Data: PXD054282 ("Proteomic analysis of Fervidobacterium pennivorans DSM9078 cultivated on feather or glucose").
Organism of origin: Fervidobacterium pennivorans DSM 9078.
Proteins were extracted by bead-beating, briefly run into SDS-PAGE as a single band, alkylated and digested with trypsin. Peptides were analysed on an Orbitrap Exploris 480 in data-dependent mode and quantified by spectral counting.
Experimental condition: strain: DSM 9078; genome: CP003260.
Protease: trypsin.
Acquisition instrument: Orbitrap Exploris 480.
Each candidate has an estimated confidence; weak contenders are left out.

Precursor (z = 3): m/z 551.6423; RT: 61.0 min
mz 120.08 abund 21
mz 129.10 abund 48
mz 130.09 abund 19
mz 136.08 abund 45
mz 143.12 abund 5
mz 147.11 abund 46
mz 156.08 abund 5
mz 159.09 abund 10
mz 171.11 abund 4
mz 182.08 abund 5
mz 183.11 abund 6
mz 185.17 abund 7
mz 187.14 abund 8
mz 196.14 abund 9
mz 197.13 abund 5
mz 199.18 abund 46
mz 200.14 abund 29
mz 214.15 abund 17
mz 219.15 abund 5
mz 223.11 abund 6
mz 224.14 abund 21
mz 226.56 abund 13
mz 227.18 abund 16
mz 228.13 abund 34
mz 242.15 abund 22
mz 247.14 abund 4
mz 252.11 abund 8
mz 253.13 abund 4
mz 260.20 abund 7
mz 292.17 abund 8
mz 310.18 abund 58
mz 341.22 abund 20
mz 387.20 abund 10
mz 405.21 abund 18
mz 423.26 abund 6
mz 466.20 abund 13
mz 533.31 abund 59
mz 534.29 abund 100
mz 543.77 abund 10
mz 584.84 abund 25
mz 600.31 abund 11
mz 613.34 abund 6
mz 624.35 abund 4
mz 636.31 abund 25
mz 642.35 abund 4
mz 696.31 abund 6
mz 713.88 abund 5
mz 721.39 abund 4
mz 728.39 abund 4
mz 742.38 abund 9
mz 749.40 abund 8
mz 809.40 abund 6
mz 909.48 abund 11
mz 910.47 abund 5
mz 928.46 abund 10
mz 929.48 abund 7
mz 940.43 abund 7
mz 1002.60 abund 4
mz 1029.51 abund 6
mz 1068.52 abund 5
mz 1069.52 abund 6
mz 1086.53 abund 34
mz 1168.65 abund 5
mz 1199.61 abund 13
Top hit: ILNLLGTWENSHKK, very high
Modifications: none | Elemental formula: C75H121N21O21 | Monoisotopic mass: 1651.9046 Da | Explained intensity: 32% | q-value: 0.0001 | Protein match: Rubrerythrin diiron-binding domain-containing protein (Ferpe_1428, H9UDA6) | Residues: 132-145 | Species: Fervidobacterium pennivorans | Measured neutral mass: 1651.905 Da
Assigned peaks: 129.10: y1-H2O | 130.09: y1-NH3 | 147.11: y1 | 159.09: immonium W | 199.18: a2 | 227.18: b2 | 341.22: b3 | 543.77: y9++ | 600.31: y10++ | 613.34: y5 | 713.88: y12++ | 742.38: y6 | 928.46: y7 | 1029.51: y8 | 1068.52: y9-H2O | 1069.52: y9-H2O 13C | 1086.53: y9 | 1199.61: y10